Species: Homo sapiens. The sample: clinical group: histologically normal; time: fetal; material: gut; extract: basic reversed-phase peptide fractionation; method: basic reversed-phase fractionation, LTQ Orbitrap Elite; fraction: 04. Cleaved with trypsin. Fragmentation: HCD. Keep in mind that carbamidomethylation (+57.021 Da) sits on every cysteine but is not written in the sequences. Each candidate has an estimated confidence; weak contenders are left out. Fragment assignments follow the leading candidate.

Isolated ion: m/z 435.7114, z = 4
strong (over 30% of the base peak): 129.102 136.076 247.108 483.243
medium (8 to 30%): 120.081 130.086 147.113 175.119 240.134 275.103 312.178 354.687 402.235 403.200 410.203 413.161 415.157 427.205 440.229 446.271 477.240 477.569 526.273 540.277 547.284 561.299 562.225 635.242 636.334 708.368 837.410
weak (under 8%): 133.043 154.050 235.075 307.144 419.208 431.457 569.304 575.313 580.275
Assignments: 247.108 is a2; 129.102 is y1-H2O; 136.076 is immonium Y; 708.368 is y5; 147.113 is y1; 130.086 is y1-NH3; 120.081 is immonium F; 561.299 is y4; 354.687 is y5 2+; 410.203 is y6-H2O 2+; 837.410 is y6; 540.277 is y8 2+; 275.103 is b2; 419.208 is y6 2+; 431.457 is precursor-NH3 4+
Interpretation: [Gln->pyro-Glu]-QYEEKNKEFEREK, 0.99
PTMs: cyclisation to pyroglutamate on the N-terminus; Chemical formula: C76H114N20O27; Mass error: +0.2 ppm; Share of listed intensity explained: 55%; Backbone bonds with an ion: 6 of 12; Precursor neutral mass: 1738.816 Da; Residues the ladder does not order: Q1-Y2, E3-K5, N6-K7, E10-E12